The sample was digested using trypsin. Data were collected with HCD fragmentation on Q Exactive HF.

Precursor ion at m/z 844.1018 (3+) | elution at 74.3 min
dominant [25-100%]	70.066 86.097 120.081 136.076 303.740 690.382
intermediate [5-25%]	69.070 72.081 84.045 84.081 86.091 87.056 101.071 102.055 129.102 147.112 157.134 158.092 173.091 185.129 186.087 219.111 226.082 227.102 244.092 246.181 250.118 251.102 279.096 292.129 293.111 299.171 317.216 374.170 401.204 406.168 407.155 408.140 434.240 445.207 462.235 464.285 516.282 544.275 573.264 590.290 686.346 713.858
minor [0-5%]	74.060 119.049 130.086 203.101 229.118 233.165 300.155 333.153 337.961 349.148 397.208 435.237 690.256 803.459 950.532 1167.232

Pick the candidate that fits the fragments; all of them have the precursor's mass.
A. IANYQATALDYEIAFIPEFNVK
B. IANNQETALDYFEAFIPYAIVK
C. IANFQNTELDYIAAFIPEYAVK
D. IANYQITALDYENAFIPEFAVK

D - IANYQITALDYENAFIPEFAVK.

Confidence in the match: almost certain
Ion assignments:
86.097	imm(L/I)
136.076	imm(Y)
690.382	y6
120.081	imm(F)
70.066	imm(P)
445.207	b4-NH3
87.056	imm(N)
72.081	imm(V)
102.055	imm(E)
227.102	int. PE
299.171	b3
374.170	int. PEF
185.129	b2
251.102	int. DY-CO
590.290	b5
147.112	y1
157.134	a2
84.045	imm(E-H2O)
129.102	y1-H2O
544.275	int. PEFAV
186.087	int. AN
401.204	int. TALD
464.285	y4
279.096	int. DY
317.216	y3
158.092	int. AN-CO
292.129	int. YQ
226.082	int. EN-H2O
462.235	b4
293.111	int. YE
246.181	y2
101.071	imm(Q)
406.168	int. NYQ
219.111	int. AF
244.092	int. EN
173.091	int. TA
408.140	int. DYE
573.264	b5-NH3
434.240	a4
84.081	imm(K-NH3)
407.155	int. YEN
686.346	b6-NH3
333.153	int. NAF
130.086	y1-NH3
803.459	y7
349.148	int. ANY
300.155	int. ALD
229.118	int. LD
950.532	y8
74.060	y1 2+